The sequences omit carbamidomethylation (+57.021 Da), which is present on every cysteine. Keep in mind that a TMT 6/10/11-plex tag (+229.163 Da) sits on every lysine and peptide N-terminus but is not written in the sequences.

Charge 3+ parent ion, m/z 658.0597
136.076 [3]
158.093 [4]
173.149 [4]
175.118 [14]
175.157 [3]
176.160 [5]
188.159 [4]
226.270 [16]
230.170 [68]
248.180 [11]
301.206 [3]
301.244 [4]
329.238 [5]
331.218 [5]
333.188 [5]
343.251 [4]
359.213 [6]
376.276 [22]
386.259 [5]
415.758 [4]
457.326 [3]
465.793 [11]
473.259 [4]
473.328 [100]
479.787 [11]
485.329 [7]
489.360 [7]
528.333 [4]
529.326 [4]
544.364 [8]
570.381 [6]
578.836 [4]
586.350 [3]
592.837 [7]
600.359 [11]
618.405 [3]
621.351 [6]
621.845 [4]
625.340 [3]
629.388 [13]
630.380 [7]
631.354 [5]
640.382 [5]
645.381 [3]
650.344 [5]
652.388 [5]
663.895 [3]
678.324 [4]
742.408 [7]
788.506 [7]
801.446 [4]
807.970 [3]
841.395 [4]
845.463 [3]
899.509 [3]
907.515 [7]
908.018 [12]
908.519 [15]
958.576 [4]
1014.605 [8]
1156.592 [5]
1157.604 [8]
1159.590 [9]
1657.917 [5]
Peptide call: ENKQPEGLELK (0.99)
Formula: C79[13C]12H153N18[15N]3O26
Mass error: -1.9 ppm
Bond coverage: 9 of 10
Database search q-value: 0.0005
Measured neutral mass: 1971.157 Da
Assignments:
m/z 376.276: y1
m/z 489.360: y2
m/z 618.405: y3
m/z 788.506: y5
m/z 1014.605: y7
m/z 359.213: b1
m/z 473.259: b2
m/z 415.758: b3(2+)
m/z 958.576: b4
m/z 479.787: b4(2+)
m/z 592.837: b6(2+)
m/z 621.351: b7(2+)
m/z 742.408: b9(2+)
m/z 331.218: a1
m/z 652.388: precursor-NH3(3+)
m/z 230.170: whole tag

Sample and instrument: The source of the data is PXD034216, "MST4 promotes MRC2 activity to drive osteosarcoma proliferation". Sample origin: Homo sapiens. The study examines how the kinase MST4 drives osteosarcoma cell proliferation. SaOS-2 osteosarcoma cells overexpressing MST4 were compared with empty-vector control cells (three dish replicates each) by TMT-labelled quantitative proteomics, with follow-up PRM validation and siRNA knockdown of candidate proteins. Conditions of this sample: strain: SaOS-2; material: osteosarcoma cells; tmt mix: MST4 overexpression and empty vector control, three replicates each. The digesting enzyme was trypsin. Acquisition: HCD on Orbitrap Fusion.